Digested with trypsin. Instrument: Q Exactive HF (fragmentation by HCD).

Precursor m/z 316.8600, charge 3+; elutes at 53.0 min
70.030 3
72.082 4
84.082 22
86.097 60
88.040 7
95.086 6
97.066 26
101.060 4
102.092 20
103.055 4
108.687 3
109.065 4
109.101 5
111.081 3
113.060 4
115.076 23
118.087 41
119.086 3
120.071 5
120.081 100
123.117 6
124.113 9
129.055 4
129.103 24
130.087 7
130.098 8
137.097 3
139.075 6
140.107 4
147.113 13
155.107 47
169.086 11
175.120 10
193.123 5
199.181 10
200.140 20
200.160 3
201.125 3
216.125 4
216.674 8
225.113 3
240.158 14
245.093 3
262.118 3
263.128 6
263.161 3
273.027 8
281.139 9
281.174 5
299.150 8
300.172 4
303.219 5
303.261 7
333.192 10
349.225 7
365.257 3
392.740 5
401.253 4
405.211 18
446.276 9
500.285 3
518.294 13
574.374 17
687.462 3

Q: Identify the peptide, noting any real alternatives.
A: FNIKLWK
Match confidence: 99%
Runners-up: -

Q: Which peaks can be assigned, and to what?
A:
imm F	120.081
imm L/I	86.097
y1-H2O	129.103
imm K-NH3	84.082
y4	574.374
y1	147.113
y2	333.192
y3	446.276
y1-NH3	130.087
y6-NH3 2+	392.740
y6 2+	401.253
b2-NH3	245.093
b2	262.118
y5	687.462